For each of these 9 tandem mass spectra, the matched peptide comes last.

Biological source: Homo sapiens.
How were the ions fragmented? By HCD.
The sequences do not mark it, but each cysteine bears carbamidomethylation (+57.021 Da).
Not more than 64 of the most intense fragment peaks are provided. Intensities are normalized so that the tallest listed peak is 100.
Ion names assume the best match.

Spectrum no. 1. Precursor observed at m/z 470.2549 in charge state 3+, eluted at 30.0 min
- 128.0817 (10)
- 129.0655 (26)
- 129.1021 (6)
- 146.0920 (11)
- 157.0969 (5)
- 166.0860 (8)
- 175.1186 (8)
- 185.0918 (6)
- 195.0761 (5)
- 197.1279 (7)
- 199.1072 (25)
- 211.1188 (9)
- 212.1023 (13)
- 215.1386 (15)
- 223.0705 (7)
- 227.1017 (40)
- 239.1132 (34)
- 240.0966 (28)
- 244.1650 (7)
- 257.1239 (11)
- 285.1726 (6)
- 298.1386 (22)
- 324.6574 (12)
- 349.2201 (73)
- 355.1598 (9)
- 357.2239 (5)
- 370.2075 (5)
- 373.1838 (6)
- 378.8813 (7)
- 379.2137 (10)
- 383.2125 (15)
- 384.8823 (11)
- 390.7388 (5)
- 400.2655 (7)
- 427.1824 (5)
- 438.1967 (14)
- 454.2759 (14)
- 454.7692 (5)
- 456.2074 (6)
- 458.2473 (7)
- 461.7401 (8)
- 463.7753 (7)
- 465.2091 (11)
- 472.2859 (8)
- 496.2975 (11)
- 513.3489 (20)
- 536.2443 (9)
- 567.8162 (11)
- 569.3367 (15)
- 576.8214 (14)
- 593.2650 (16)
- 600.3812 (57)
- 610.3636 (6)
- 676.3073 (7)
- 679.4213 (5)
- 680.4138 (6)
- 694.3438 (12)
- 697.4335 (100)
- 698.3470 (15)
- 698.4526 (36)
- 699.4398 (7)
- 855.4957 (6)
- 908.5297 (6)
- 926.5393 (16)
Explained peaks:
mz,ion
244.1650,y2 +PK
400.2655,y3 +R
513.3489,y4 +L
600.3812,y5 +S
697.4335,y6 +P
349.2201,y6++
855.4957,y8 +GT
926.5393,y9 +A
463.7753,y9++
576.8214,y11++ +PE
384.8823,y11+++
257.1239,b2 +QQ
129.1021,y1-H2O
679.4213,y6-H2O
680.4138,y6-NH3
390.7388,y7-H2O++
908.5297,y9-H2O
454.7692,y9-H2O++
567.8162,y11-H2O++
239.1132,b2-H2O
240.0966,b2-NH3
465.2091,b4-H2O
536.2443,b5-H2O
593.2650,b6-H2O
129.0655,internal AG
157.0969,internal PS-CO
185.0918,internal PS
199.1072,internal TP
227.1017,internal PE
298.1386,internal PEA
355.1598,internal QPE
357.2239,internal SLR
454.2759,internal PSLR
456.2074,internal PEAGT
Peptide call: QQPEAGTPSLRPK (0.99)
Mass error: -2.9 ppm

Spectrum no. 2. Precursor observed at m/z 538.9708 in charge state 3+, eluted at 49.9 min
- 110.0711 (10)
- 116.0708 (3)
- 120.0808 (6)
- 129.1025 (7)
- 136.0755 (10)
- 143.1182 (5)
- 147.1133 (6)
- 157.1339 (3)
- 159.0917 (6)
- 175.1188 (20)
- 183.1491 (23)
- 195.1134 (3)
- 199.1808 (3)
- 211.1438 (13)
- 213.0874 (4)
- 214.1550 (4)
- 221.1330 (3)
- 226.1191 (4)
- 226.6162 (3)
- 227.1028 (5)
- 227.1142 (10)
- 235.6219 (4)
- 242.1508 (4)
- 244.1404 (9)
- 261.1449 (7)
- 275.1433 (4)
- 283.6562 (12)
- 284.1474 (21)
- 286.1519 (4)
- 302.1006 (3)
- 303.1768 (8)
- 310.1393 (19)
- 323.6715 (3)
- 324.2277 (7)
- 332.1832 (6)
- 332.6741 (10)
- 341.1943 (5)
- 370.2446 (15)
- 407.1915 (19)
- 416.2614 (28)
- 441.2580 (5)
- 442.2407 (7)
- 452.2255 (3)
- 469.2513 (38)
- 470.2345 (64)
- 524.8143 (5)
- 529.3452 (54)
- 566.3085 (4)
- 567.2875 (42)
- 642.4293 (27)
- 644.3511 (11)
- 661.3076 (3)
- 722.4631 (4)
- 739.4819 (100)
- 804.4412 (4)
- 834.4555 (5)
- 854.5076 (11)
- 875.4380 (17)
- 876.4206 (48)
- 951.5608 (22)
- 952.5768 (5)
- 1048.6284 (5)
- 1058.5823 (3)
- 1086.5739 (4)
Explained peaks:
mz,ion
175.1188,y1 +R
303.1768,y2 +Q
416.2614,y3 +L
529.3452,y4 +L
642.4293,y5 +L
739.4819,y6 +P
370.2446,y6++
854.5076,y7 +D
951.5608,y8 +P
524.8143,y9++ +P
244.1404,b2 +SR
341.1943,b3 +P
470.2345,b4 +Q[Deamidated]
235.6219,b4++
567.2875,b5 +P
284.1474,b5++
332.6741,b6++ +P
876.4206,b8 +PD
286.1519,y2-NH3
227.1142,b2-NH3
452.2255,b4-H2O
226.6162,b4-H2O++
275.1433,b5-H2O++
323.6715,b6-H2O++
442.2407,a4
183.1491,internal PL-CO
195.1134,internal PP
211.1438,internal PL
213.0874,internal PD
214.1550,internal LQ-CO
227.1028,internal PQ[Deamidated]
242.1508,internal LQ
310.1393,internal PPD
324.2277,internal PLL
407.1915,internal PPPD
Peptide call: SRPQ[Deamidated]PPPDPLLLQR (0.99)
Mass error: +1.0 ppm

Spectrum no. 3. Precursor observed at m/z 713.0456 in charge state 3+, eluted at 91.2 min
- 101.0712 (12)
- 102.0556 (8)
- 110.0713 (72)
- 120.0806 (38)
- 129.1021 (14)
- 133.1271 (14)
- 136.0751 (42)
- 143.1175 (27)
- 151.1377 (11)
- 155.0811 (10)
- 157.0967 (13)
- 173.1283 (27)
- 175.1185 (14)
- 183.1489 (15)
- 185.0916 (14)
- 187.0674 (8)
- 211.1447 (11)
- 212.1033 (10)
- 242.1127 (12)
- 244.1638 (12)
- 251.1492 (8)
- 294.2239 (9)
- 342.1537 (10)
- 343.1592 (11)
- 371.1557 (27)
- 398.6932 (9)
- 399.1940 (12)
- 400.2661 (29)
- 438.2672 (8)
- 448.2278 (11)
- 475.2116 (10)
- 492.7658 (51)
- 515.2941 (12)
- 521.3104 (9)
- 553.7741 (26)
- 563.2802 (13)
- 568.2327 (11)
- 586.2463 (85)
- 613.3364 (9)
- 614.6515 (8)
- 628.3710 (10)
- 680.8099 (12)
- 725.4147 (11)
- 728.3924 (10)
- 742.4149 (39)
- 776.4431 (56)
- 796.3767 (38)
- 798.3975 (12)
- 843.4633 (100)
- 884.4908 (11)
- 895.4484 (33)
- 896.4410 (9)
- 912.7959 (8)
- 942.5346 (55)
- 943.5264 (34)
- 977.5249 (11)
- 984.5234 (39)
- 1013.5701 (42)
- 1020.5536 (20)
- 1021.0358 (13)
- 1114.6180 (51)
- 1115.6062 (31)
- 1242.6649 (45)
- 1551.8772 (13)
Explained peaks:
mz,ion
244.1638,y2 +PK
400.2661,y3 +R
515.2941,y4 +D
628.3710,y5 +I
742.4149,y6 +N
843.4633,y7 +T
942.5346,y8 +V
1013.5701,y9 +A
1114.6180,y10 +T
1242.6649,y11 +Q
1551.8772,y14 +PLV
776.4431,y14++
185.0916,b2 +PS
242.1127,b3 +G
371.1557,b4 +E
586.2463,b6 +SQ
796.3767,b8 +PL
895.4484,b9 +V
129.1021,y1-H2O
613.3364,y11-NH3++
568.2327,b6-H2O
157.0967,a2
343.1592,a4
183.1489,internal PL-CO
211.1447,internal PL
438.2672,internal QPLV
101.0712,imm Q
102.0556,imm E
Peptide call: PSGESQPLVQTAVTNIDRPK (0.99)
Mass error: -1.2 ppm

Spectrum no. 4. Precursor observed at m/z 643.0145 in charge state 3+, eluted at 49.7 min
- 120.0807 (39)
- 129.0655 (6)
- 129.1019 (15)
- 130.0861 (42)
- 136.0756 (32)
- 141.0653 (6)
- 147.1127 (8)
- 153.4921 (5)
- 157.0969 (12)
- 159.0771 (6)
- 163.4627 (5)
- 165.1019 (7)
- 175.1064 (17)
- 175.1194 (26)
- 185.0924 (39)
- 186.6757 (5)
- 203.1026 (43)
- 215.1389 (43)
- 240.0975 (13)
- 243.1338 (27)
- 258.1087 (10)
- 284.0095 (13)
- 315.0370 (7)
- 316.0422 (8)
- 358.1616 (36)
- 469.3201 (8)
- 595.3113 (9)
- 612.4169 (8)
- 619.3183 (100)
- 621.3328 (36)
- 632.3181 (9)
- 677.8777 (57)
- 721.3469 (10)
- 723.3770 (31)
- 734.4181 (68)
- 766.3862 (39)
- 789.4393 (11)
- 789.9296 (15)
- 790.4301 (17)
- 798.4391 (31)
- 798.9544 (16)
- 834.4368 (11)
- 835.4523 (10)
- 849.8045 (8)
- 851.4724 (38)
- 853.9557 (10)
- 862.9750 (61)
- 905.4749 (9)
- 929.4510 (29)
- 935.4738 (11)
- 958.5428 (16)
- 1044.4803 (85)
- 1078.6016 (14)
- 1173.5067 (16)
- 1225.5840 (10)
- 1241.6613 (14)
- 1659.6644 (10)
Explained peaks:
mz,ion
175.1194,y1 +R
595.3113,y4 +EYK
723.3770,y5 +Q
851.4724,y6 +K
1078.6016,y8 +NI
1241.6613,y9 +Y
621.3328,y9++
677.8777,y10++ +L
734.4181,y11++ +I
798.4391,y12++ +Q
862.9750,y13++ +E
203.1026,b2 +TT
834.4368,y6-NH3
789.4393,y12-H2O++
789.9296,y12-NH3++
853.9557,y13-H2O++
185.0924,b2-H2O
175.1064,a2
240.0975,internal EQ-H2O
258.1087,internal EQ
136.0756,imm Y
790.4301,y12-NH3++ isotope
Peptide call: TTEQILYNIKQEYKR (0.99)
Mass error: +0.3 ppm

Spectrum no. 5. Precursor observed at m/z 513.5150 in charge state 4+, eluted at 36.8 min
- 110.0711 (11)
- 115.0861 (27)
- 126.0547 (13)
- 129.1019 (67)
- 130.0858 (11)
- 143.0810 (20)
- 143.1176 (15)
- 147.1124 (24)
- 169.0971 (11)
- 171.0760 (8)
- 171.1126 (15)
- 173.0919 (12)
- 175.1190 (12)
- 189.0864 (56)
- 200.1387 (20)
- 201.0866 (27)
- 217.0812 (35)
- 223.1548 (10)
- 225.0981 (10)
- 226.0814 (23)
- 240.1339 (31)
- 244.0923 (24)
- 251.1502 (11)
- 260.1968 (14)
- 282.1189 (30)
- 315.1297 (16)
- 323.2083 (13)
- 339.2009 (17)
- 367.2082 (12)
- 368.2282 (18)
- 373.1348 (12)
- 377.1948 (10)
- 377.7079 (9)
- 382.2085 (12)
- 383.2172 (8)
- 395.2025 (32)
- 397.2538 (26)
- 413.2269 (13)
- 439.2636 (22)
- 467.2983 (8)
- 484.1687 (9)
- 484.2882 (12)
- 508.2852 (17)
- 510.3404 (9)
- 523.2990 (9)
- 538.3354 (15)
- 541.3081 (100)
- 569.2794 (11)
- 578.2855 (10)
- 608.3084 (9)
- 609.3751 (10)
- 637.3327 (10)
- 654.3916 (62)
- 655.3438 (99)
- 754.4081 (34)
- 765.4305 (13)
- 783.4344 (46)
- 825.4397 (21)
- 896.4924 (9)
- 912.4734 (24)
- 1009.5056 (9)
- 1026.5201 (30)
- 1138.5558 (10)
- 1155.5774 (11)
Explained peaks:
mz,ion
147.1124,y1 +K
260.1968,y2 +I
397.2538,y3 +H
484.2882,y4 +S
541.3081,y5 +G
654.3916,y6 +I
783.4344,y7 +E
912.4734,y8 +E
1026.5201,y9 +N
578.2855,y10++ +E
217.0812,b2 +SE
655.3438,b7
754.4081,b8 +V
377.7079,b8++
825.4397,b9 +A
413.2269,b9++
129.1019,y1-H2O
130.0858,y1-NH3
523.2990,y5-H2O
765.4305,y7-H2O
383.2172,y7-H2O++
569.2794,y10-H2O++
637.3327,b7-H2O
189.0864,a2
115.0861,internal AA-CO
143.0810,internal AA
143.1176,internal AV-CO
169.0971,internal PA
171.1126,internal AV
173.0919,internal EA-CO
200.1387,internal AK
201.0866,internal EA
223.1548,internal HI-CO
225.0981,internal SH
226.0814,internal EN-H2O
240.1339,internal PAA
244.0923,internal EN
251.1502,internal HI
282.1189,internal GSH
315.1297,internal AEN
339.2009,internal PAAV
368.2282,internal AKPA
373.1348,internal ENE
395.2025,internal IGSH
110.0711,imm H
Peptide call: SEAKPAAVAAENEEIGSHIK (0.99)
Mass error: -1.1 ppm

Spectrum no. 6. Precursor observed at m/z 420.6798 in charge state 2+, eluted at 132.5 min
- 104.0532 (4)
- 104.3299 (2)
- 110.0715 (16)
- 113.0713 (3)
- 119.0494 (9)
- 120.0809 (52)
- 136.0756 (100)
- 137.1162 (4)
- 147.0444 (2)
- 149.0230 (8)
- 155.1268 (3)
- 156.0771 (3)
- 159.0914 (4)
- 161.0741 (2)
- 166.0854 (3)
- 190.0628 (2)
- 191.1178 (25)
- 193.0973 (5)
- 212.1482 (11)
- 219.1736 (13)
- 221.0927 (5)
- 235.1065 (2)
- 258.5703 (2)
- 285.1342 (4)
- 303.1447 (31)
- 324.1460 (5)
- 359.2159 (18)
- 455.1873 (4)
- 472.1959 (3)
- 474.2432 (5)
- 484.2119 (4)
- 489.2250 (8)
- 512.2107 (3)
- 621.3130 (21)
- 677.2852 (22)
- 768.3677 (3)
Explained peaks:
mz,ion
166.0854,y1 +F
303.1447,y2 +H
489.2250,y3 +W
677.2852,y5 +GM
221.0927,b2 +YG
285.1342,y2-H2O
193.0973,a2
324.1460,internal WH
455.1873,internal MWH
512.2107,internal GMWH
104.0532,imm M
110.0715,imm H
120.0809,imm F
136.0756,imm Y
159.0914,imm W
Peptide call: YGMWHF (0.98)
Mass error: +3.1 ppm

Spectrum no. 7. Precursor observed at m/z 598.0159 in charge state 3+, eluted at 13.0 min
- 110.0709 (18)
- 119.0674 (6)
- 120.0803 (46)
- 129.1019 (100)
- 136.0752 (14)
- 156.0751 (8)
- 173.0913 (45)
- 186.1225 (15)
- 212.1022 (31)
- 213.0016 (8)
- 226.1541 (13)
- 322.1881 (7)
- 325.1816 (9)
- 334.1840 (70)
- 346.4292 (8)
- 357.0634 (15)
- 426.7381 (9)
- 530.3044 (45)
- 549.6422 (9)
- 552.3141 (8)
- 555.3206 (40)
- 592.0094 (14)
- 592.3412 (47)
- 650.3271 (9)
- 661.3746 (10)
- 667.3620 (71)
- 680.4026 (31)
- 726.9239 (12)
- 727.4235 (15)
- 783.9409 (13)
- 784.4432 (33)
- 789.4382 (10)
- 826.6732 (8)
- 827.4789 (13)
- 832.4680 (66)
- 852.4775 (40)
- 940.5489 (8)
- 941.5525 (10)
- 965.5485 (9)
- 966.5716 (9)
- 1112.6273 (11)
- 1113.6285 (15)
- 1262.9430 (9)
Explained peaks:
mz,ion
530.3044,y4
667.3620,y5 +H
334.1840,y5++
852.4775,y7 +GK
426.7381,y7++
965.5485,y8 +L
1112.6273,y9 +F
726.9239,y12++ +LQV
783.9409,y13++ +N
832.4680,y14++ +P
226.1541,b2 +KP
680.4026,b6
827.4789,b7 +F
940.5489,b8 +L
650.3271,y5-NH3
322.1881,b3-H2O
592.0094,p-H2O+++
592.3412,p-NH3+++
186.1225,internal GK
212.1022,internal PN
552.3141,internal PNLQV
110.0709,imm H
120.0803,imm F
727.4235,y12++ isotope
1113.6285,y9 isotope
Peptide call: KPNLQVFLGKHNLRQ (0.99)
Mass error: -0.5 ppm

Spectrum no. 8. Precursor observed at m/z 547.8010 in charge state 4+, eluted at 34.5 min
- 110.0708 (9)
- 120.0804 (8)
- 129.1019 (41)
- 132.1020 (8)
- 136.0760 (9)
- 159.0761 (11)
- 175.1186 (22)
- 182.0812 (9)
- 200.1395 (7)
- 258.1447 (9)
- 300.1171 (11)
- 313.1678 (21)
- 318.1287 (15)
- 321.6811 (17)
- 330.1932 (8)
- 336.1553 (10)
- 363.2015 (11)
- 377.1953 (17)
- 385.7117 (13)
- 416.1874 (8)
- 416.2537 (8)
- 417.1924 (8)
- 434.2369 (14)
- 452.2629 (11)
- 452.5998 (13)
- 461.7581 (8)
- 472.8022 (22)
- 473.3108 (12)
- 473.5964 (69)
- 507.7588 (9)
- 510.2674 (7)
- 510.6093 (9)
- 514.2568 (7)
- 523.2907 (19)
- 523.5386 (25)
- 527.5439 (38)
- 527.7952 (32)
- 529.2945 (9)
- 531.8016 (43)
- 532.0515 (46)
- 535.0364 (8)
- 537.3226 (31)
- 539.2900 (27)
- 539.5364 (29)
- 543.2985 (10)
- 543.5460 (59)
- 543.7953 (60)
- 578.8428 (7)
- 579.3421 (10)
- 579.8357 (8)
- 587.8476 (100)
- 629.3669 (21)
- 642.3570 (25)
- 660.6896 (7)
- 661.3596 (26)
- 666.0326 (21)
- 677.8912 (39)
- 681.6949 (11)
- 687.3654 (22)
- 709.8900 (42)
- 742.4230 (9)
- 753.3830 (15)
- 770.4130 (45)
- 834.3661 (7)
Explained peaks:
mz,ion
175.1186,y1 +R
472.8022,y8++
537.3226,y9++ +E
587.8476,y10++ +T
661.3596,y11++ +M[Oxidation]
709.8900,y12++ +P
473.5964,y12+++
687.3654,y17+++
258.1447,b2 +KE
642.3570,b5 +RLD
321.6811,b5++
770.4130,b6 +Q
385.7117,b6++
434.2369,b7++ +P
507.7588,b8++ +M[Oxidation]
578.8428,y10-H2O++
629.3669,y11-CH4SO++
677.8912,y12-CH4SO++
313.1678,b5-NH3++
753.3830,b6-NH3
377.1953,b6-NH3++
742.4230,a6
531.8016,p-CH4SO++++
543.2985,p-H2O++++
543.5460,p-NH3++++
514.2568,internal ERLD
532.0515,p-CH4SO++++ isotope
543.7953,p-NH3++++ isotope
579.3421,y10-H2O++ isotope
Peptide call: KERLDQPM[Oxidation]TEIVSRVSKR (0.99)
Mass error: -2.0 ppm

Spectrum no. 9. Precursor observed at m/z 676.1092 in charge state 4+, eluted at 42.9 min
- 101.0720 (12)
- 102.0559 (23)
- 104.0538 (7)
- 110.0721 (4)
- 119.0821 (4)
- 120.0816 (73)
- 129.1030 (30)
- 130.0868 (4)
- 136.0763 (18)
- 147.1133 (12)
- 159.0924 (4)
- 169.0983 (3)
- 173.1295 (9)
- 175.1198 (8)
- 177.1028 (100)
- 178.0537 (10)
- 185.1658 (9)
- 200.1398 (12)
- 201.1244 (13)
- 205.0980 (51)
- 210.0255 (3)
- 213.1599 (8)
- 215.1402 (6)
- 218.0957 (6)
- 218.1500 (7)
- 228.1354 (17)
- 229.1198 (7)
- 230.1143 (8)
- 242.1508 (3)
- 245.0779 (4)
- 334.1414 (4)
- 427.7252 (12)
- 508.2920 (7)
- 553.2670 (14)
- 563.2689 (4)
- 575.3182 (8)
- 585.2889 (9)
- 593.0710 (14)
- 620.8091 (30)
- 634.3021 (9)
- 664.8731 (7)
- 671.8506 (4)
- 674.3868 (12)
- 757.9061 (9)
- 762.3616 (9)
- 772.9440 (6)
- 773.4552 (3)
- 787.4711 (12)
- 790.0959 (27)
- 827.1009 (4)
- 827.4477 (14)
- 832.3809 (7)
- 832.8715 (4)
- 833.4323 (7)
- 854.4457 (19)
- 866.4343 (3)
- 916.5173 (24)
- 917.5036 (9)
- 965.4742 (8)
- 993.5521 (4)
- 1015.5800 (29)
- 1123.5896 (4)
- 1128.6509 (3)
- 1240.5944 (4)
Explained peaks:
mz,ion
147.1133,y1 +K
575.3182,y5
674.3868,y6 +V
787.4711,y7 +L
916.5173,y8 +E
1015.5800,y9 +V
508.2920,y9++
1128.6509,y10 +I
664.8731,y12++ +EA
757.9061,y14++ +GE
790.0959,y22+++
205.0980,b2 +GF
334.1414,b3 +E
129.1030,y1-H2O
130.0868,y1-NH3
585.2889,b11-H2O++
177.1028,a2
671.8506,p-NH3++++
169.0983,internal PA
173.1295,internal SL-CO
185.1658,internal IV-CO
201.1244,internal SL
213.1599,internal IV
229.1198,internal EV
102.0559,imm E
120.0816,imm F
Peptide call: GFEPASLKEEVGEEAIVELVENGKK (0.90)
Mass error: +8.1 ppm